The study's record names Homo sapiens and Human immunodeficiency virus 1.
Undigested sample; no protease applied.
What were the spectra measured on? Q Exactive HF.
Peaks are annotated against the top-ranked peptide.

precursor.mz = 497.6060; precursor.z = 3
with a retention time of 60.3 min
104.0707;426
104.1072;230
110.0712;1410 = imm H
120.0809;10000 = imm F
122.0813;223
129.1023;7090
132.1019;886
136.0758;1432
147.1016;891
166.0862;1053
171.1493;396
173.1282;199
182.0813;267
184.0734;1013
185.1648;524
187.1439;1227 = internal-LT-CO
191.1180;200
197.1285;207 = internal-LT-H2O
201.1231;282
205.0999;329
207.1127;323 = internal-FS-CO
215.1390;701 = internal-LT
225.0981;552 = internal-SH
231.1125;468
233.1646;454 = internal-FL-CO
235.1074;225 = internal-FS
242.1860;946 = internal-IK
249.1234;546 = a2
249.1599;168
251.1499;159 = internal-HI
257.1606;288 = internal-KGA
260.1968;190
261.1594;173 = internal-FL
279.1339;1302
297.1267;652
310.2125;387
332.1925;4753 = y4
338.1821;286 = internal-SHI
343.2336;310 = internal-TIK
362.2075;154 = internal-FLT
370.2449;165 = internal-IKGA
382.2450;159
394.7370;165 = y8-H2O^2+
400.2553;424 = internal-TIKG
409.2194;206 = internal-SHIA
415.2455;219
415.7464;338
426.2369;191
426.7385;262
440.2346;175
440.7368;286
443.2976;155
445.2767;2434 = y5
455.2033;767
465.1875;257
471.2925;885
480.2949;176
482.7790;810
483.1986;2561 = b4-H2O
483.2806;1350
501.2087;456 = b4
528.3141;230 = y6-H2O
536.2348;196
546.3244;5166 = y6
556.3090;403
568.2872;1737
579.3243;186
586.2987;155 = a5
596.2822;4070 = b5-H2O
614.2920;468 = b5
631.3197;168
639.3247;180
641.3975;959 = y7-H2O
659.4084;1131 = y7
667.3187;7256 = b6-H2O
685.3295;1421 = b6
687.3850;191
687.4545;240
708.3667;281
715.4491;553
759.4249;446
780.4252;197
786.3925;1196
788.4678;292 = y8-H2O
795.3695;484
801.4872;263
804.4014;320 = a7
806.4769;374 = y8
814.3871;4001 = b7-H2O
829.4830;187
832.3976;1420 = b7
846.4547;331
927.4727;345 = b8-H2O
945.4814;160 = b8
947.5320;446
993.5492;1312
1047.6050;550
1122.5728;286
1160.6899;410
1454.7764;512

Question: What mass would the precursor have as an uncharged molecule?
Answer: Subtract 1.00728 from the m/z and multiply the result by 3: 1489.796 Da.

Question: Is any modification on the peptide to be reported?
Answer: Negative.

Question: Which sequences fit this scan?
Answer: EFSHIAFLTIKGAG
Est. probability: 99%

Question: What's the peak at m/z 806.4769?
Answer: m/z 806.4769, ion y8, the last 8 residues (FLTIKGAG), charge 1+.